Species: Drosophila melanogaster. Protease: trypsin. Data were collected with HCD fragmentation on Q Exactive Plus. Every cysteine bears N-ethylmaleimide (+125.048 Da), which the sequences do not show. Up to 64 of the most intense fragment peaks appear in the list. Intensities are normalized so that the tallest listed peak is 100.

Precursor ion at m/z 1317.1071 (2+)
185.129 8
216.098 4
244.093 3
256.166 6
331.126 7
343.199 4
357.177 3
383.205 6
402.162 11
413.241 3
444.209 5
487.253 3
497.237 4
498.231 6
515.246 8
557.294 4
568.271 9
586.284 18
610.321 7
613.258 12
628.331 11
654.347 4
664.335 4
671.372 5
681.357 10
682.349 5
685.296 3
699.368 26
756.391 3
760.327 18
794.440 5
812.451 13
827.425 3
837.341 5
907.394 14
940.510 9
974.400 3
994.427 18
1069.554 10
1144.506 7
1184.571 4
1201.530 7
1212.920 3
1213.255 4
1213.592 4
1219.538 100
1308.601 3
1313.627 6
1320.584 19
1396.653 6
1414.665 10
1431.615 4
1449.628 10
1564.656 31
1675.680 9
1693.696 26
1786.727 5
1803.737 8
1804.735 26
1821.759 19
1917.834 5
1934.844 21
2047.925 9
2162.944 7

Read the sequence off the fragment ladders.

The precursor ion (m/z 1317.1071, charge 2+) has a neutral mass of 2632.200 Da.

The y ions, taken from the C-terminus, build up from water plus a proton (19.018):
y(n) 383.205: +364.187 = a gap, not read here
y(n) 498.231: +115.026 = D
y(n) 613.258: +115.027 = D
y(n) 760.327: +147.069 = F
y(n) 907.394: +147.067 = F
y(n) 994.427: +87.033 = S
y(n) 1219.538: +225.111 = maybe P + Q; order not shown
y(n) 1320.584: +101.046 = T
y(n) 1449.628: +129.044 = E
y(n) 1564.656: +115.028 = D
y(n) 1693.696: +129.040 = E
y(n) 1821.759: +128.063 = Q
y(n) 1934.844: +113.085 = L/I
y(n) 2047.925: +113.081 = L/I
y(n) 2162.944: +115.019 = D
From the final y ion to the whole peptide (MH+): 470.26 = a gap, not read here

b series read N-terminus first; origin at a proton (1.007):
b2 185.129: +184.122 = maybe A + L/I; order not shown
b3 256.166: +71.037 = A
b4 343.199: +87.033 = S
b6 586.284: +243.085 = maybe D + Q, or E + N, or G + W; order not shown
b7 699.368: +113.084 = L/I
b8 812.451: +113.083 = L/I
b9 940.510: +128.059 = Q
b10 1069.554: +129.044 = E
b11 1184.571: +115.017 = D
b12 1313.627: +129.056 = E
b13 1414.665: +101.038 = T

Joining the ladders at b 343.199 and y 2162.944: 128.07 = Q

That gives <gap 184.122>ASQDLLQEDET<gap 225.111>SFFDD<gap 364.187>; these steps do not settle the rest. Leu and Ile weigh the same, so both are written L.

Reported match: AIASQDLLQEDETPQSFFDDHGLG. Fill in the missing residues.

The gap of 184.122 is AI, calculated 184.121.
The gap of 225.111 is PQ, calculated 225.111.
The gap of 364.187 is HGLG, calculated 364.186.
Calculated mass 2632.193 Da; observed 2632.200 Da.

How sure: 99%
Explained peaks: 383.205 y4, 498.231 y5, 613.258 y6, 760.327 y7, 907.394 y8, 994.427 y9, 1219.538 y11, 1320.584 y12, 1449.628 y13, 1564.656 y14, 1693.696 y15, 1821.759 y16, 1934.844 y17, 2047.925 y18, 2162.944 y19, 185.129 b2, 256.166 b3, 343.199 b4, 586.284 b6, 699.368 b7, 812.451 b8, 940.510 b9, 1069.554 b10, 1184.571 b11, 1313.627 b12, 1414.665 b13, 1201.530 y11-H2O, 1431.615 y13-H2O, 1675.680 y15-H2O, 1803.737 y16-H2O, 1804.735 y16-NH3, 568.271 b6-H2O, 681.357 b7-H2O, 794.440 b8-H2O, 1396.653 b13-H2O, 671.372 a7, 1308.601 p-NH3++, 216.098 int(SQ), 244.093 int(QD), 331.126 int(SQD), 357.177 int(QDL), 402.162 int(ASQD), 444.209 int(SQDL)